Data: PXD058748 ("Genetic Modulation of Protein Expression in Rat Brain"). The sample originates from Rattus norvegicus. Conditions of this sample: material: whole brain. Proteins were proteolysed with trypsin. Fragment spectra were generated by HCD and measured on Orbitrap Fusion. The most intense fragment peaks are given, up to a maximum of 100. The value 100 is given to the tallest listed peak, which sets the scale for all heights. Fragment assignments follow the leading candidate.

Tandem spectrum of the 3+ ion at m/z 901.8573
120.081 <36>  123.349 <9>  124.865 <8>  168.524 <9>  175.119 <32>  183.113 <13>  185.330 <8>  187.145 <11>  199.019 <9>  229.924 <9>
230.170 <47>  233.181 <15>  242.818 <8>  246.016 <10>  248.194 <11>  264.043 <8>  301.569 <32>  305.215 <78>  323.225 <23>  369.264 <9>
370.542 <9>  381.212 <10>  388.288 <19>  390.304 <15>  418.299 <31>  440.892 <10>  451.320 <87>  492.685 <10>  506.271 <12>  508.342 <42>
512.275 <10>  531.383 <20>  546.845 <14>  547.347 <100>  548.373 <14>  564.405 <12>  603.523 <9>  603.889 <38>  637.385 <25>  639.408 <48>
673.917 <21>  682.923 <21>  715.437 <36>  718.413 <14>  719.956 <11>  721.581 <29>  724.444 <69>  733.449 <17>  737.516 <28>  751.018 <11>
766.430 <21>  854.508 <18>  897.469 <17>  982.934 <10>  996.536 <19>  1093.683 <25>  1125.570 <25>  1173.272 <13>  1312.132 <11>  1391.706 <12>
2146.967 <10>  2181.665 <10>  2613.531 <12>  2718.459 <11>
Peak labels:
451.320  y1
508.342  y2
637.385  y3
766.430  y4
897.469  y5
996.536  y6
1125.570  y7
737.516  b1
369.264  b1++
1093.683  b4
547.347  b4++
603.889  b5++
639.408  b6++
682.923  b7++
733.449  b8++
854.508  b10++
673.917  b7-H2O++
724.444  b8-H2O++
305.215  whole tag
Proposed peptides: {"(+304.21)-K(+304.21)LQDLASTIEVMEEGK(+304.21)": "secure"}
Elemental formula: C100[13C]21H206N22[15N]6O37S; Mass error: +5.7 ppm; Share of listed intensity explained: 51%; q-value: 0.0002; Protein: Myosin-11 (Fragments) (Myh11, Q63862); Position in protein: 734-749; Observed mass: 2702.550 Da